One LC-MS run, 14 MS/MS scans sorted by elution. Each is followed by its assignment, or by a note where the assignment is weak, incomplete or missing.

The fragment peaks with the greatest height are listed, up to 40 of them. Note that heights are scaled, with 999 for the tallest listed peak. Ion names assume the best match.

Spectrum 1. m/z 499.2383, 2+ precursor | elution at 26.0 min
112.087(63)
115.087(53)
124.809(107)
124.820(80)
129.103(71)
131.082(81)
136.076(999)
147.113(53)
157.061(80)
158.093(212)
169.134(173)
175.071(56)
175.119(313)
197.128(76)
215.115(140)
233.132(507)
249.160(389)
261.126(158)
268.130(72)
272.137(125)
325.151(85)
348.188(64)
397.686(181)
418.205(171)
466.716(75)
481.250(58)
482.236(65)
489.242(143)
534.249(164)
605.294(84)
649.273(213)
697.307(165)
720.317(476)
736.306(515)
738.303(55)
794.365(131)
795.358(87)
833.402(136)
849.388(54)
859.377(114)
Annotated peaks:
136.076  immonium Y
720.317  y6
249.160  a2
833.402  y7
605.294  y5
129.103  y1-18
348.188  y3
147.113  y1
ID: YLDEQNSK with an M+1 precursor
How sure: good
Competing matches: nothing close
Source protein: Kinetochore protein NDC80 homolog (NDC80, Q76I89)
Precursor neutral mass: 996.462 Da (M+1 peak)

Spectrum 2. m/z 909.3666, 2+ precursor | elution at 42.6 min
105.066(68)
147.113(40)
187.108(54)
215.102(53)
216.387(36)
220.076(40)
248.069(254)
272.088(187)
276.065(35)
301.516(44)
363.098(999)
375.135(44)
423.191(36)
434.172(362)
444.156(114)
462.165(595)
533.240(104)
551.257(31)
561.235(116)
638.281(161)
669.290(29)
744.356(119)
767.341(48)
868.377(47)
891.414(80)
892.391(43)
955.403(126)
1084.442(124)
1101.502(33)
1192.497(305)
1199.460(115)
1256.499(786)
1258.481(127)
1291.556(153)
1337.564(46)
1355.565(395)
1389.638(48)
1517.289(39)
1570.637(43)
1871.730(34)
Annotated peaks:
363.098  b3
1256.499  y11
462.165  b4
1355.565  y12
434.172  a4
1192.497  y11-64
248.069  b2
638.281  y5
955.403  y8
1084.442  y9
561.235  b5
1199.460  y10
444.156  b4-18
533.240  y4-18
187.108  int. DV-28
215.102  int. DV
868.377  y7
1337.564  y12-18
375.135  int. C[+57.0215]DV
147.113  y1
220.076  a2
423.191  y3
276.065  int. C[+57.0215]D
551.257  y4
ID: SC[+57.0215]DVVGDESTESQM[+15.9949]EK with an M+1 precursor
How sure: firm
Competing matches: nothing close
Source protein: Cation-dependent mannose-6-phosphate receptor (M6PR, A0A8V0ZSC0)
Precursor neutral mass: 1816.719 Da (M+1 peak)

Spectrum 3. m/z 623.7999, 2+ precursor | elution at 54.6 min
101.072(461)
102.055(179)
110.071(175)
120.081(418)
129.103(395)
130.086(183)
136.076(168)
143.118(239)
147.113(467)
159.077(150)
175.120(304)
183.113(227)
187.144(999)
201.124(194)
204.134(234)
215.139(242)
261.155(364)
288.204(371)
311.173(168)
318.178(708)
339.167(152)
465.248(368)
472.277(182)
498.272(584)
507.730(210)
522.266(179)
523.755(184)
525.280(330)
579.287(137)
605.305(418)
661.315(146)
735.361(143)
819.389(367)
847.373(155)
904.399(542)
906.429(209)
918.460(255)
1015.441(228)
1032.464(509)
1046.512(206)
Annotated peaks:
187.144  a2
904.399  y7
1032.464  y8
101.072  immonium Q
288.204  y2
175.120  y1
215.139  b2
1015.441  y8-17
507.730  y8-18^2
102.055  immonium E
847.373  y6
661.315  y5
ID: TIQGE[+57.0215]EEDLR
How sure: fair
Competing matches: nothing close
Precursor neutral mass: 1245.585 Da

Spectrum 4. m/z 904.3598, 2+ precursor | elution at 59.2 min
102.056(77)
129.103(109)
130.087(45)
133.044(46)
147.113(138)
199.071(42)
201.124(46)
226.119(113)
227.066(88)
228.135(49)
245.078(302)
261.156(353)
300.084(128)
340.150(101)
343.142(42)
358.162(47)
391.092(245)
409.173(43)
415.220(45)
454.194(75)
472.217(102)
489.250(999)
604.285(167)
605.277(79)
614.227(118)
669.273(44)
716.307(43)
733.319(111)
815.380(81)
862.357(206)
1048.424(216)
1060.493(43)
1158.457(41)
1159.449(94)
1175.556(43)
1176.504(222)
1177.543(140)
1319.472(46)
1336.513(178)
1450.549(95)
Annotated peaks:
489.250  y4
261.156  y2
245.078  b2
1176.504  y9
1048.424  y8
862.357  y7
1336.513  y10
604.285  y5
147.113  y1
614.227  b5-18
733.319  y6
129.103  y1-18
472.217  y4-17
340.150  b3-18
1450.549  y11
1159.449  y9-17
227.066  b2-18
102.056  a1
454.194  b4-18
228.135  int. LN
358.162  b3
1319.472  b10
133.044  immonium C(cam)
130.087  y1-17
343.142  int. PMN
1158.457  y9-18
ID: EDLNC[+57.0215]QE[+57.0215]EEDPMNK
How sure: fair
Competing matches: nothing close
Precursor neutral mass: 1806.705 Da

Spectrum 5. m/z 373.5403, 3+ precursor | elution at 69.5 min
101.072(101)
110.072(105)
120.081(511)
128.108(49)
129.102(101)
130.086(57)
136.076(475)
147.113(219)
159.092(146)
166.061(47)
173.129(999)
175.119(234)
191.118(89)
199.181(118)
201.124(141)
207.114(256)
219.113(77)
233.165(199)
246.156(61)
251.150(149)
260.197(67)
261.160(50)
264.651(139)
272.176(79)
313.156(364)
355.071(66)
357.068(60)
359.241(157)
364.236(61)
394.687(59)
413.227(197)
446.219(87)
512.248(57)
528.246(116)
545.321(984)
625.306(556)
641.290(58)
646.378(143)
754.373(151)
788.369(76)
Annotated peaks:
136.076  immonium Y
175.119  y1
754.373  y6
199.181  a2
110.072  immonium H
446.219  y7^2
364.236  b3
641.290  y5
512.248  y4
ID: ILHLESSYR with an M+1 precursor
How sure: good
Competing matches: nothing close
Source protein: Cingulin like 1 (CGNL1, A0A8V0ZUJ6)
Precursor neutral mass: 1117.599 Da (M+1 peak)

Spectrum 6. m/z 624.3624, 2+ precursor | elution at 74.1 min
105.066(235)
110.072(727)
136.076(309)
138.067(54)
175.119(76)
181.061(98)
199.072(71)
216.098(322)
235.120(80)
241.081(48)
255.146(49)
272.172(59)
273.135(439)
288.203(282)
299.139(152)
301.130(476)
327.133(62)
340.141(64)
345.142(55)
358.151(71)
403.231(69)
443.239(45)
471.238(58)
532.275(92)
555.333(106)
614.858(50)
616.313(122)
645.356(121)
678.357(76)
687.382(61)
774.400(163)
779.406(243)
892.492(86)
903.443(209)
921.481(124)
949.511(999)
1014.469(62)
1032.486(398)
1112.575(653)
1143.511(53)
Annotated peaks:
110.072  immonium H
555.333  y11^2
235.120  b2
614.858  precursor-18^2
ID: HPPLVSTPGITK with an M+1 precursor
How sure: speculative
Competing matches: nothing close
Precursor neutral mass: 1246.710 Da (M+1 peak)

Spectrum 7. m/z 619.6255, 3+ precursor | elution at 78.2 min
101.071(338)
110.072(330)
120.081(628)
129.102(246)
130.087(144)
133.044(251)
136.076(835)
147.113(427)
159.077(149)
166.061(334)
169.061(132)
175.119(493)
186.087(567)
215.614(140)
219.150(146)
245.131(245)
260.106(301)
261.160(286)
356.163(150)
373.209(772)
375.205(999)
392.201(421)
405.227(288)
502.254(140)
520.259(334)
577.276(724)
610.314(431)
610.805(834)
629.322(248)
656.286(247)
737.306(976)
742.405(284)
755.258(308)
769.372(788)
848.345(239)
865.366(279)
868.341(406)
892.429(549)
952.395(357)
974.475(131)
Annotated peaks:
737.306  y6
136.076  immonium Y
577.276  y5
175.119  y1
952.395  y8
101.071  immonium Q
520.259  y4
405.227  y3
742.405  b7
865.366  y7
133.044  immonium C(cam)
629.322  b6
848.345  y7-17
159.077  b2
ID: TGDGK[+57.0215]ILYSQC[+57.0215]GDVMR
How sure: tentative
Competing matches: [+57.0215]-TGDGKILYSQC[+57.0215]GDVMR [speculative]
These differ only in where the modification sits.
Precursor neutral mass: 1855.855 Da

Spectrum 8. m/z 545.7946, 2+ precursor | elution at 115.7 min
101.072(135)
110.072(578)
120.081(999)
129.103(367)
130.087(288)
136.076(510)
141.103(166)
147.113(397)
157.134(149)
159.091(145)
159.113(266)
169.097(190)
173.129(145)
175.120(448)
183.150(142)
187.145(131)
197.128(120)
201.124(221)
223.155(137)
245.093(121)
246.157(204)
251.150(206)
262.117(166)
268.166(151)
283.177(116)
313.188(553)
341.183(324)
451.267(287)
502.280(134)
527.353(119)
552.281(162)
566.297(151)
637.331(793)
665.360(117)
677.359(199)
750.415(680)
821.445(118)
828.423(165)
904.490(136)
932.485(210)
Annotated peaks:
637.331  y5
750.415  y6
313.188  a4
136.076  immonium Y
175.120  y1
341.183  b4
451.267  y3
159.113  a2
169.097  b2-18
566.297  y4
268.166  int. T[-18.0106]AI
904.490  y8
502.280  y9^2
821.445  y7
ID: SVT[-18.0106]AIADYIR
How sure: tentative
Competing matches: S[-18.0106]VTAIADYIR [speculative]
These differ only in where the modification sits.
Source protein: Endoplasmic reticulum resident protein 44 (ERP44, A0A8V0XZJ3)
Precursor neutral mass: 1089.575 Da

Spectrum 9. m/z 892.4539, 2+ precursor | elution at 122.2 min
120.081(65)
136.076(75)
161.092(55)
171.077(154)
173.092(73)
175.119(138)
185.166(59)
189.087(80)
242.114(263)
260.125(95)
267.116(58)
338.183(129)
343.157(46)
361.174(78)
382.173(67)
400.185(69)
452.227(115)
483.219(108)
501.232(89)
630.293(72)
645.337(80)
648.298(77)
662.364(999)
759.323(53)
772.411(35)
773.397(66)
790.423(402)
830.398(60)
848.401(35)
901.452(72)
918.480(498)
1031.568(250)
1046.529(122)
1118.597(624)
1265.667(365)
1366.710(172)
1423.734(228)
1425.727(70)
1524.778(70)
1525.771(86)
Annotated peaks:
662.364  y5
1118.597  y9
918.480  y7
790.423  y6
1265.667  y10
242.114  b3-18
1031.568  y8
1423.734  y12
1366.710  y11
171.077  b2-18
175.119  y1
338.183  y2
452.227  y3
260.125  b3
501.232  b6-18
1525.771  y13 M+1
189.087  b2
645.337  y5-17
361.174  b4
648.298  b7-18
136.076  immonium Y
173.092  int. TA
901.452  y7-17
1524.778  y13
400.185  b5-18
773.397  y6-17
120.081  immonium F
161.092  a2
ID: STATGTFSLQQPLNYR
How sure: firm
Competing matches: nothing close
Source protein: Aldehyde dehydrogenase 9 family member A1 (ALDH9A1, A0A8V0Y9P9)
Precursor neutral mass: 1782.893 Da
Cleavage: one end was not made by the enzyme

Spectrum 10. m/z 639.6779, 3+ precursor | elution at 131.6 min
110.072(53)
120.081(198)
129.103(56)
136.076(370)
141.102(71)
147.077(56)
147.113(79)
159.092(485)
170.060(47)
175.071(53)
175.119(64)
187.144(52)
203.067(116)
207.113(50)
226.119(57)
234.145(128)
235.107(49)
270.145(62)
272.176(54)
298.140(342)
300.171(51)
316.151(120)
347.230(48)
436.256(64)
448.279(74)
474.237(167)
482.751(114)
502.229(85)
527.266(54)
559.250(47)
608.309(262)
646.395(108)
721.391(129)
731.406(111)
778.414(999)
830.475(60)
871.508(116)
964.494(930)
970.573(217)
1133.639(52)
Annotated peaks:
120.081  immonium F
731.406  y6
175.119  y1
830.475  y7
ID: ADVLAK[+57.0215]NNGFVNEIISR
How sure: speculative
Competing matches: VSEWPLSYLGLPLGGNSK [speculative]
Another sequence also explains some of the peaks.
Precursor neutral mass: 1916.012 Da

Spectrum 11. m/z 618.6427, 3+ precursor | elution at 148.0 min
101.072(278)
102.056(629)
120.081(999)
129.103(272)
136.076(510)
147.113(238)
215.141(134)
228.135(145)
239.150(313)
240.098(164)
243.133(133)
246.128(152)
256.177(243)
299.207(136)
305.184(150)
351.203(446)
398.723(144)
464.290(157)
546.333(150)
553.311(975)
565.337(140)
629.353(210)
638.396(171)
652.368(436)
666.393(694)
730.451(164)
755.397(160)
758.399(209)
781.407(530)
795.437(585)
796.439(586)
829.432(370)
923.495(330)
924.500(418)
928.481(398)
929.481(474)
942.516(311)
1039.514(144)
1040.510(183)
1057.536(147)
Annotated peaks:
102.056  immonium E
136.076  immonium Y
101.072  immonium Q
129.103  y1-18
147.113  y1
730.451  y7
246.128  a2
305.184  y3
546.333  y5
ID: C[+57.0215]LC[+57.0215]LSPTYELALQTGK
How sure: speculative
Competing matches: C[+57.0215]LC[+57.0215]ISPTYELALQTGK [speculative]
These differ only by I and L, which have the same mass.
Precursor neutral mass: 1852.906 Da

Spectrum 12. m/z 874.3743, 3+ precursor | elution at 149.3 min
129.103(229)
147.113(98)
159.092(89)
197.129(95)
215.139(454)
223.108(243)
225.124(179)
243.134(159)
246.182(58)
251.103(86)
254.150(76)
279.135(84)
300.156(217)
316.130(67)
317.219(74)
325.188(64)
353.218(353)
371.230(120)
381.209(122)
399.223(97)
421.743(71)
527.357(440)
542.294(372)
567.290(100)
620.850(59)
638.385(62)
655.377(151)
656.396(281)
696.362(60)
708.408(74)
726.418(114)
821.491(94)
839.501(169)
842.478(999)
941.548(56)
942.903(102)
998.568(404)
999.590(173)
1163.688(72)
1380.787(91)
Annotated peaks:
223.108  a2
129.103  y1-18
942.903  y16^2
147.113  y1
251.103  b2
ID: SYEDQLSMMSDHLC[+57.0215]SMNETLTK with an M+1 precursor
How sure: tentative
Competing matches: nothing close
Precursor neutral mass: 2620.101 Da (M+1 peak)

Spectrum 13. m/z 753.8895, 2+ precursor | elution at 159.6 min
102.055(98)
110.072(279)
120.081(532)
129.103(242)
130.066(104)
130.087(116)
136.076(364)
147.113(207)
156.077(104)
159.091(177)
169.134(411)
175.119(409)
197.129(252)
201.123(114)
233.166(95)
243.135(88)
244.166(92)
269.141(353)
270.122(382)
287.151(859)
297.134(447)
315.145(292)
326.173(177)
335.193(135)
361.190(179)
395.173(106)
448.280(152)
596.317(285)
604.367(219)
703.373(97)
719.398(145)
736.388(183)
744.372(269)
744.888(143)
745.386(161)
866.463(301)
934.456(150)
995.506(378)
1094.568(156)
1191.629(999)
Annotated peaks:
1191.629  y11
287.151  a2
120.081  immonium F
297.134  b2-18
169.134  int. PV-28
995.506  y9
866.463  y8
315.145  b2
596.317  y11^2
197.129  int. PV
129.103  y1-18
604.367  y6
147.113  y1
326.173  int. PVE
159.091  immonium W
1094.568  y10
448.280  y4
719.398  y7
335.193  y3
130.087  y1-17
201.123  int. LS
395.173  b3-17
102.055  immonium E
ID: QWPVEFDGVLSTK with an M+1 precursor
How sure: firm
Competing matches: nothing close
Source protein: RING-type E3 ubiquitin transferase (RNF213, A0A8V1ALH0)
Precursor neutral mass: 1505.764 Da (M+1 peak)

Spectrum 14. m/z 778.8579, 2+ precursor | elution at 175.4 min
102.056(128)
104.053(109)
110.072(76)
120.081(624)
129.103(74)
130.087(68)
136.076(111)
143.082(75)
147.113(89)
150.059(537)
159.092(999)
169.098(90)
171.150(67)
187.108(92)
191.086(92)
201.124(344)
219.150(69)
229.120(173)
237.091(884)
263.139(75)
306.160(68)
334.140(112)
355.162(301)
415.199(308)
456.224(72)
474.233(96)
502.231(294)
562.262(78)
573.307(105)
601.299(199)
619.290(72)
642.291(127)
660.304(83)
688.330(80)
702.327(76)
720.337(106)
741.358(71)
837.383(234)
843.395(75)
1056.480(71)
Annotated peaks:
159.092  immonium W
237.091  y2
120.081  immonium F
150.059  y1
201.124  a2
415.199  b3
355.162  int. PAGE
502.231  int. PAGEF
837.383  y8
601.299  int. PAGEFV
229.120  b2
102.056  immonium E
334.140  int. GEF
104.053  immonium M
720.337  b6
187.108  int. VS
169.098  int. PA
562.262  b4
702.327  b6-18
619.290  b5
1056.480  b10-18
ID: DIWFGTPAGEFVSM
How sure: firm
Competing matches: nothing close
Source protein: Malate dehydrogenase, cytoplasmic (MDH1, Q5ZME2)
Precursor neutral mass: 1555.701 Da
Cleavage: one end was not made by the enzyme

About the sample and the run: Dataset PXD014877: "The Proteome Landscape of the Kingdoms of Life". Conditions of this sample: organism: Gallus gallus; fraction: high-pH fraction 7. Cleaved with trypsin. Mass spectrometer: Q Exactive. Fragmentation method: HCD.